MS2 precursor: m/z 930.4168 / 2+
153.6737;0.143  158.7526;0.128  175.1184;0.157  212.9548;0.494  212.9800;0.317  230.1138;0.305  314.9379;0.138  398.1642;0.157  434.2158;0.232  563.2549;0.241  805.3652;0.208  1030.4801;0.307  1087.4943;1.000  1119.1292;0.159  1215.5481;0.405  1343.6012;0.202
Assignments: 175.1184 is y1; 230.1138 is b2; 434.2158 is y3; 563.2549 is y4; 805.3652 is y6; 1030.4801 is y8; 1087.4943 is y9; 1215.5481 is y10; 1343.6012 is y11
Putative peptide: TQESAQQGPQNQEMQR (almost certain, 99%)
Mods: none; Calculated monoisotopic mass: 1858.8228 Da; Bonds covered: 9 of 15; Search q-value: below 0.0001; Organism: Bos taurus; Measured neutral mass: 1858.819 Da; Order not fixed by the main ion series: T1-Q2, E3-A5, P9-Q10, N11-Q12, M14-Q15

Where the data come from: Sample: Bos taurus. Peptides were generated by digestion with trypsin. Tandem mass spectra were obtained on Q Exactive HF.